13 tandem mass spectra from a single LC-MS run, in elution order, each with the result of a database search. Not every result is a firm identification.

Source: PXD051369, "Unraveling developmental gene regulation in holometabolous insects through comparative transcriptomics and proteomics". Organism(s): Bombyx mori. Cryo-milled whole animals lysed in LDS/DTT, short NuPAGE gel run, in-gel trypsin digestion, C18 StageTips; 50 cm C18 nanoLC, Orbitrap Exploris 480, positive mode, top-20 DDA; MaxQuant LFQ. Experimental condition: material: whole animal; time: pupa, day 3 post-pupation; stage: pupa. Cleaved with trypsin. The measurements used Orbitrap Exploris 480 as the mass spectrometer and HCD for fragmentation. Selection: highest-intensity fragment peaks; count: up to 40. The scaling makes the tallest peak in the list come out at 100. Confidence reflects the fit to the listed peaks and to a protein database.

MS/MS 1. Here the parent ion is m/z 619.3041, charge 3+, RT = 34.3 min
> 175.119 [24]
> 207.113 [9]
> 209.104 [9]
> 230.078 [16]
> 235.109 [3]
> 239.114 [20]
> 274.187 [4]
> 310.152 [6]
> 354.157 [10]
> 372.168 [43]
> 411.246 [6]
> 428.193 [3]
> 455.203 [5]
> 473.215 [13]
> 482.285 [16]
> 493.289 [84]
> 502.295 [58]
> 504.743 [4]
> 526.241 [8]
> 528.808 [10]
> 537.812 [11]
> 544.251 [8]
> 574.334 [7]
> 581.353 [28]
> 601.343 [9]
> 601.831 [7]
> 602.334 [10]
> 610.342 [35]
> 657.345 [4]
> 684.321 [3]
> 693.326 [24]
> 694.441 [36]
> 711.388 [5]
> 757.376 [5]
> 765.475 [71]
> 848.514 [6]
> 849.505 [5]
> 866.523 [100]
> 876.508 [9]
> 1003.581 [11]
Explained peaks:
574.334  y5
711.388  y6
693.326  y12^2
757.376  y13^2
230.078  b2
684.321  y12-H2O^2
Suggested sequence: DNLKPEGDFEHSSRPK [high]
Calculated monoisotopic mass: 1854.8860 Da | Measured neutral mass: 1854.890 Da
Further peaks fit a co-eluting peptide: YAHTAIVAHVR/2 at m/z 619.34, with y1 175.119, b2 235.109, y2 274.187, b3 372.168, y3 411.246, b4 473.215, y4 482.285, b5 544.251, y5 581.353, y6 694.441, y7 765.475, y8 866.523, y9 1003.581

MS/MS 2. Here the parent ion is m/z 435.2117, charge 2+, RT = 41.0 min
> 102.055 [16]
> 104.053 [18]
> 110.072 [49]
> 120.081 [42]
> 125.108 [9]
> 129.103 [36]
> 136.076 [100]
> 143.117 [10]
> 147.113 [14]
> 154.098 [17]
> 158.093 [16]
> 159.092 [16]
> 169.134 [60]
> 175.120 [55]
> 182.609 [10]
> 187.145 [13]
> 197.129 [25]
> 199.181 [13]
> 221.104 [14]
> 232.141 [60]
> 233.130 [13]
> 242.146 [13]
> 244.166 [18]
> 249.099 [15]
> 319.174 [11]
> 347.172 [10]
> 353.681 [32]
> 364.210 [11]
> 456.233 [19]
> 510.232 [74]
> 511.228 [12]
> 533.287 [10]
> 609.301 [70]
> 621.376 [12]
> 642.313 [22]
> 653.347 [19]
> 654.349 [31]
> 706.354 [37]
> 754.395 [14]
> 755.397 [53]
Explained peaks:
175.120  y1
232.141  y2
347.172  y3
510.232  y4
609.301  y5
706.354  y6
353.681  y6^2
158.093  y1-NH3
233.130  a2
169.134  internal-PV-CO
197.129  internal-PV
136.076  imm(Y)
Suggested sequence: YPVYDGR [very high]
Calculated monoisotopic mass: 868.4079 Da | Measured neutral mass: 868.409 Da

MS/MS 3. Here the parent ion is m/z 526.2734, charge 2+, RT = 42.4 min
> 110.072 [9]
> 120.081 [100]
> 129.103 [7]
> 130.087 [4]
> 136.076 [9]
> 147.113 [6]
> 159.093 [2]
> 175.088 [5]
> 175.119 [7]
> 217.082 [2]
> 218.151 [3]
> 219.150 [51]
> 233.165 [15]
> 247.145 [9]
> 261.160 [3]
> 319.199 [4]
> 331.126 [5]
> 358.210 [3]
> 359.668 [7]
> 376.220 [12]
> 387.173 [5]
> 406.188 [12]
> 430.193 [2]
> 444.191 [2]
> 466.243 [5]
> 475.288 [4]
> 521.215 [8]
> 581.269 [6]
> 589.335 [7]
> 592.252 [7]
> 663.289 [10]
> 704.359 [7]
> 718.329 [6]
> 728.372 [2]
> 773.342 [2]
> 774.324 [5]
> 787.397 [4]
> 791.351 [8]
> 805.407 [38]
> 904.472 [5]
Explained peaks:
147.113  y1
218.151  y2
319.199  y3
376.220  y4
475.288  y5
589.335  y6
704.359  y7
805.407  y8
904.472  y9
247.145  b2
129.103  y1-H2O
130.087  y1-NH3
358.210  y4-H2O
787.397  y8-H2O
219.150  a2
217.082  internal-TD
331.126  internal-TDN
430.193  internal-VTDN
120.081  imm(F)
Suggested sequence: FVTDNVGTAK [very high]
Calculated monoisotopic mass: 1050.5346 Da | Protein's organism: Bombyx mori | Measured neutral mass: 1050.532 Da

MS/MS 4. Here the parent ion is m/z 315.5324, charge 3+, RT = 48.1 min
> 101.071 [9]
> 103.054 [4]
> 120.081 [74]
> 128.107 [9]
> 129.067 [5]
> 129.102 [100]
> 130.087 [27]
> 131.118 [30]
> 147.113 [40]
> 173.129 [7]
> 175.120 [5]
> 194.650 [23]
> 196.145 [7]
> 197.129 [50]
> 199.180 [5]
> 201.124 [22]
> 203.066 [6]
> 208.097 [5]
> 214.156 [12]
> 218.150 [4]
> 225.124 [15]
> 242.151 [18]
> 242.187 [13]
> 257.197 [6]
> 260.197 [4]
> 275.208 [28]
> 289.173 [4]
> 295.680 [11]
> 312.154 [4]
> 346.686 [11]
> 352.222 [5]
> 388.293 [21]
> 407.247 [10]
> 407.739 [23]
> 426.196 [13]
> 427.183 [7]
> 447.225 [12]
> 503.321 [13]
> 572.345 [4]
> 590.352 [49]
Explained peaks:
147.113  y1
275.208  y2
388.293  y3
194.650  y3^2
503.321  y4
590.352  y5
295.680  y5^2
352.222  y6^2
242.151  b2
129.102  y1-H2O
130.087  y1-NH3
257.197  y2-H2O
572.345  y5-H2O
407.247  y7-H2O^2
407.739  y7-NH3^2
225.124  b2-NH3
214.156  a2
173.129  internal-LS-CO
201.124  internal-LS
203.066  internal-SD
242.187  internal-LK
101.071  imm(Q)
Suggested sequence: LQLSDLKK [very high]
Calculated monoisotopic mass: 943.5702 Da | Protein's organism: Bombyx mori | Measured neutral mass: 943.575 Da

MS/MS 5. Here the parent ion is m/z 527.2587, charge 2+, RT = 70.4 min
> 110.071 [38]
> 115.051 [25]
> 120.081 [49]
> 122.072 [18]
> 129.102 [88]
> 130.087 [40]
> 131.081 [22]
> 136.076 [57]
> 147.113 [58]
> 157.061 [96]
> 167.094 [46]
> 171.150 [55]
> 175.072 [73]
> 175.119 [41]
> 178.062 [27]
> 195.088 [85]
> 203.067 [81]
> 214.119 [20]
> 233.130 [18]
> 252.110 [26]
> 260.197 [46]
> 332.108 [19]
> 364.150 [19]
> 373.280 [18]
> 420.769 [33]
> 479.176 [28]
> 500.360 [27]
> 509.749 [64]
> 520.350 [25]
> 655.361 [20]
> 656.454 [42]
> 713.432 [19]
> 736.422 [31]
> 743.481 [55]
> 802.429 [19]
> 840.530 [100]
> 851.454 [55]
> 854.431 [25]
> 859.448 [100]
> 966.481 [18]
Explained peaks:
147.113  y1
260.197  y2
373.280  y3
520.350  y4
736.422  y6
851.454  y7
966.481  y8
203.067  b2
129.102  y1-H2O
130.087  y1-NH3
175.072  a2
332.108  internal-DSE
364.150  internal-SEF
479.176  internal-DSEF
120.081  imm(F)
Suggested sequence: SDDSEFLLK [very high]
Calculated monoisotopic mass: 1052.5026 Da | Protein's organism: Bombyx mori | Measured neutral mass: 1052.503 Da

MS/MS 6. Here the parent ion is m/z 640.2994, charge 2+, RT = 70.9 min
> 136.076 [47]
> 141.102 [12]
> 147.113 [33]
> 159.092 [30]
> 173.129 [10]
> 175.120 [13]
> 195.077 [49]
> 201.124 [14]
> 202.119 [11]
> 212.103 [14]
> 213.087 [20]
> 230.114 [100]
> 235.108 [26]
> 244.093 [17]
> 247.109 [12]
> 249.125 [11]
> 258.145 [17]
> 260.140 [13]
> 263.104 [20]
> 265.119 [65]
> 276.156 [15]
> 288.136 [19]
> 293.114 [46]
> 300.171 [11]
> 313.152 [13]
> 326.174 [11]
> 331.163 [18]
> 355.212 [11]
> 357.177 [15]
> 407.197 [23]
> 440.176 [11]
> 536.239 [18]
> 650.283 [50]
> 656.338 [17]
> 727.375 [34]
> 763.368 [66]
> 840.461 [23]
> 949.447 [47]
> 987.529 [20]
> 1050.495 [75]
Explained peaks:
147.113  y1
276.156  y2
407.197  y3
536.239  y4
650.283  y5
763.368  y6
949.447  y7
1050.495  y8
230.114  b2
331.163  b3
258.145  y2-H2O
212.103  b2-H2O
213.087  b2-NH3
313.152  b3-H2O
202.119  a2
244.093  internal-NE
260.140  internal-TW-CO
288.136  internal-TW
300.171  internal-WL
357.177  internal-LNE
159.092  imm(W)
Suggested sequence: TQTWLNEMEK [high]
Calculated monoisotopic mass: 1278.5914 Da | Protein's organism: Bombyx mori | Measured neutral mass: 1278.584 Da

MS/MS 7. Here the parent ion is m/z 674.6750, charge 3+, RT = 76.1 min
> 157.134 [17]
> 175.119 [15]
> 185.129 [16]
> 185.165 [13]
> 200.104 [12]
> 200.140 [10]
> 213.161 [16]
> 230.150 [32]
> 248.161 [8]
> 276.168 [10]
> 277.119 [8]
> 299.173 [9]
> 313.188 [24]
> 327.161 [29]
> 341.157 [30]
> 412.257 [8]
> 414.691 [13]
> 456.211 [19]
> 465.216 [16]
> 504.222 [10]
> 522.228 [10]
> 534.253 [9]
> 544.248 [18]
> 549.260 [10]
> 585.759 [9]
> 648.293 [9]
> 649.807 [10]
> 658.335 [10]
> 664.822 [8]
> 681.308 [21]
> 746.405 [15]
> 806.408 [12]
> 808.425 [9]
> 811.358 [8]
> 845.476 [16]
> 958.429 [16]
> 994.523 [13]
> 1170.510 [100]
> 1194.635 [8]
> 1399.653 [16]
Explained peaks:
248.161  y2
808.425  y7
994.523  y9
1194.635  y11
544.248  b5
681.308  b6
341.157  b6^2
414.691  b7^2
465.216  b8^2
664.822  b12^2
230.150  y2-H2O
456.211  b8-H2O^2
549.260  b10-H2O^2
313.188  internal-VNV
Suggested sequence: ARDSNHFTVSVNVEAFTK [high]
Calculated monoisotopic mass: 2020.9967 Da | Measured neutral mass: 2021.003 Da

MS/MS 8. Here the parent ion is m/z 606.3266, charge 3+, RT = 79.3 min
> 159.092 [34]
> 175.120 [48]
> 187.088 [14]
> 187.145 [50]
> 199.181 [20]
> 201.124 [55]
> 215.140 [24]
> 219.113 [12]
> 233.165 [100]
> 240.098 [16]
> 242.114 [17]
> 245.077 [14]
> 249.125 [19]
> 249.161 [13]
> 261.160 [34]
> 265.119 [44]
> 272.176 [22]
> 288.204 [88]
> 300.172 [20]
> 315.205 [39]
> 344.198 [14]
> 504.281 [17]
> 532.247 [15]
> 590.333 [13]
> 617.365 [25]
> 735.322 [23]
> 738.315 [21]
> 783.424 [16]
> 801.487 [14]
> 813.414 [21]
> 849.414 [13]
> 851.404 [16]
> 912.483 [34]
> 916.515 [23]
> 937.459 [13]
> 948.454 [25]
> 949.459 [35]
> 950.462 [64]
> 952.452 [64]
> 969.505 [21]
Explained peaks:
175.120  y1
288.204  y2
504.281  y4
617.365  y5
801.487  y7
916.515  y8
215.140  b2
813.414  b15-NH3^2
187.145  a2
Suggested sequence: LTDEISNKDALLTDIR [high]
Calculated monoisotopic mass: 1815.9578 Da | Measured neutral mass: 1815.958 Da

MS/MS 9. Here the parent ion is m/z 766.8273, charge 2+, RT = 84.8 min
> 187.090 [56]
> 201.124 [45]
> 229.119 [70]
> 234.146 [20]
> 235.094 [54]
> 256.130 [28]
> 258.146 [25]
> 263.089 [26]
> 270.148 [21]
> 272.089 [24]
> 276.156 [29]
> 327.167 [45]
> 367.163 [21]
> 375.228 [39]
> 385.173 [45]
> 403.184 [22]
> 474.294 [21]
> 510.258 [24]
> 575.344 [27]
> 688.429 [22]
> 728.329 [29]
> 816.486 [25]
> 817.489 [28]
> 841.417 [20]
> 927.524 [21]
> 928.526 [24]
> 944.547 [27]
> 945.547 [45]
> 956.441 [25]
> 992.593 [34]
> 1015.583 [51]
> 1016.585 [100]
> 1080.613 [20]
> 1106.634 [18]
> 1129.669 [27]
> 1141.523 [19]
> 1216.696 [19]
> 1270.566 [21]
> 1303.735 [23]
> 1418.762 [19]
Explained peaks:
234.146  y2
510.258  y4
728.329  y6
841.417  y7
956.441  y8
1141.523  y10
1270.566  y11
263.089  b2
235.094  a2
Suggested sequence: MMENADLSMFESK [very high]
Calculated monoisotopic mass: 1531.6357 Da | Protein's organism: Bombyx mori | Measured neutral mass: 1531.640 Da
Further peaks fit a co-eluting peptide: IDSSLAQQLTVVEK/2 at m/z 765.92, with b2 229.119, y2 276.156, y3 375.228, b4 403.184, y4 474.294, y5 575.344, y6 688.429, y7 816.486, y8 944.547, y9 1015.583

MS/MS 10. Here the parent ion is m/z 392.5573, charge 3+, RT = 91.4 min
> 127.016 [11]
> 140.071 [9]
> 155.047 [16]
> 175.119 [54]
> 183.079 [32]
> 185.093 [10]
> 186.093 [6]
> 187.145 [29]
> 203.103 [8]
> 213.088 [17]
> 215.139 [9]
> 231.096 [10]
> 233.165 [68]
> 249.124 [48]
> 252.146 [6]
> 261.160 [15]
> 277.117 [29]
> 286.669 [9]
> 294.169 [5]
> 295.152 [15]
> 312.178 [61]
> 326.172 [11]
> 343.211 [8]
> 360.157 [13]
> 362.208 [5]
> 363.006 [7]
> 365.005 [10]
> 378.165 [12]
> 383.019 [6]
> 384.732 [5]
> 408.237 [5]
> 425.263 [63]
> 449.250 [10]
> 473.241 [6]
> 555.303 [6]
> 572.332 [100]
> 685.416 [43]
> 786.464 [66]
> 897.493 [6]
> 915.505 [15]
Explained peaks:
175.119  y1
312.178  y2
425.263  y3
572.332  y4
286.669  y4^2
685.416  y5
343.211  y5^2
786.464  y6
915.505  y7
261.160  b2
294.169  y2-H2O
295.152  y2-NH3
408.237  y3-NH3
555.303  y4-NH3
384.732  y6-H2O^2
897.493  y7-H2O
449.250  y7-H2O^2
473.241  b4-H2O
233.165  a2
362.208  a3
187.145  internal-TL-CO
203.103  internal-ET-CO
213.088  internal-ET-H2O
215.139  internal-TL
231.096  internal-ET
249.124  internal-FE-CO
277.117  internal-FE
360.157  internal-FET-H2O
378.165  internal-FET
Suggested sequence: LFETLFIHR [very high]
Calculated monoisotopic mass: 1174.6499 Da | Protein's organism: Bombyx mori | Measured neutral mass: 1174.650 Da

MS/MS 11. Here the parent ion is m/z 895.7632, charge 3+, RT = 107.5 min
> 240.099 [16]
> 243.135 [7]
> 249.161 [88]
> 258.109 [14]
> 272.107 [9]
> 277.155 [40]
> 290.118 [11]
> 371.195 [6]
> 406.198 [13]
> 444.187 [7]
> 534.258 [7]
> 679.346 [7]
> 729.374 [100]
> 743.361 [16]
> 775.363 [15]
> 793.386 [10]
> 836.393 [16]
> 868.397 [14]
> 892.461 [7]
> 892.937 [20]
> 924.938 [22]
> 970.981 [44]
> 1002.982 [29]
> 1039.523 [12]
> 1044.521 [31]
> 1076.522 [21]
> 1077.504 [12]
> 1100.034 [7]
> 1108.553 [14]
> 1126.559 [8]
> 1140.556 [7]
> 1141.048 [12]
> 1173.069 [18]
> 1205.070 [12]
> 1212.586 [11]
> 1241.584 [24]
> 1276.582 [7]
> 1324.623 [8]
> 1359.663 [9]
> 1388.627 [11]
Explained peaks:
729.374  y5
775.363  y12^2
868.397  y14^2
924.938  y15^2
1002.982  y17^2
1076.522  y18^2
1140.556  y19^2
1205.070  y20^2
277.155  b2
406.198  b3
534.258  b4
743.361  y12-CH4SO^2
836.393  y14-CH4SO^2
892.937  y15-CH4SO^2
970.981  y17-CH4SO^2
1044.521  y18-CH4SO^2
1108.553  y19-CH4SO^2
1173.069  y20-CH4SO^2
249.161  a2
240.099  internal-EQ-H2O
243.135  internal-LE
258.109  internal-EQ
371.195  internal-LEQ
1141.048  y19^2 iso1
Suggested sequence: YLEQFGVIADEATTM[+15.9949]RDPFFYR [high]
Calculated monoisotopic mass: 2684.2581 Da | Measured neutral mass: 2684.268 Da
Further peaks fit a co-eluting peptide: AMSIM[+15.9949]NSFVNDIFER/2 at m/z 895.42, with b3 290.118, y5 679.346, y6 793.386, y7 892.461, y8 1039.523, y9 1126.559

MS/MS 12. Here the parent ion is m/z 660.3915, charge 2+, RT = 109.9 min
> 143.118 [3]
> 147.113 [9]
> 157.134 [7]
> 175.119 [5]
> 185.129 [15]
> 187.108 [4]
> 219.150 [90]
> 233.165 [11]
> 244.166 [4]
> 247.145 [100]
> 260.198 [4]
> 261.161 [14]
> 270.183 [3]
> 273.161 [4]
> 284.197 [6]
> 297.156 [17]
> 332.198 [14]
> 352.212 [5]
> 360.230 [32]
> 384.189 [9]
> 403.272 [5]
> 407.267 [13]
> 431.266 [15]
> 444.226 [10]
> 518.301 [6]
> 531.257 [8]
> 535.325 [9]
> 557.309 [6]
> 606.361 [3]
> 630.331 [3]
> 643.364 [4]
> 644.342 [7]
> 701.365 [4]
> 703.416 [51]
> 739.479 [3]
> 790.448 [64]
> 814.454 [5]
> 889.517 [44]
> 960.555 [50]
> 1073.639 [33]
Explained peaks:
147.113  y1
260.198  y2
407.267  y3
535.325  y4
606.361  y5
703.416  y6
352.212  y6^2
790.448  y7
889.517  y8
960.555  y9
1073.639  y10
247.145  b2
360.230  b3
431.266  b4
518.301  y4-NH3
219.150  a2
403.272  a4
157.134  internal-LA-CO
185.129  internal-LA
187.108  internal-VS
233.165  internal-FL-CO
261.161  internal-FL
284.197  internal-LAV
297.156  internal-PAQ
332.198  internal-FLA
384.189  internal-SPAQ
444.226  internal-PAQF
557.309  internal-PAQFL
Suggested sequence: VFLAVSPAQFLK [very high]
Calculated monoisotopic mass: 1318.7649 Da | Measured neutral mass: 1318.768 Da

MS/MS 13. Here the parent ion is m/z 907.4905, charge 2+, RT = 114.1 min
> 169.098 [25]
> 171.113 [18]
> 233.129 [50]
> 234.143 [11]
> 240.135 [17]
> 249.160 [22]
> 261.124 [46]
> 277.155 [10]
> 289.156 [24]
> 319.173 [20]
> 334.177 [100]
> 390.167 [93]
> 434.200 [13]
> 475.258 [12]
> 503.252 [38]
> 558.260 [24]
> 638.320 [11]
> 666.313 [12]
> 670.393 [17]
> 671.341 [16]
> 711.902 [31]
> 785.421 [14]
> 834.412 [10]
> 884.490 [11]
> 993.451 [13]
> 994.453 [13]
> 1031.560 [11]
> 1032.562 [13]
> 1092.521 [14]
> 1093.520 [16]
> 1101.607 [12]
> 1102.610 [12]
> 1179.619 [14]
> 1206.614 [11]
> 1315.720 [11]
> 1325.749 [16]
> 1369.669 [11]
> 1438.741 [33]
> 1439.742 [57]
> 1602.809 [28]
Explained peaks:
1325.749  y13
711.902  y14^2
1439.742  b14
Suggested sequence: LDYPPAAAALLIDDSLR [low]
Measured neutral mass: 1812.966 Da
Further peaks fit a co-eluting peptide: GLYLPAPYEIYPYFFVDSHVISK/3 at m/z 906.80, with b2 171.113, y2 234.143, b3 334.177, y6 670.393, y7 785.421, y8 884.490, y12 1438.741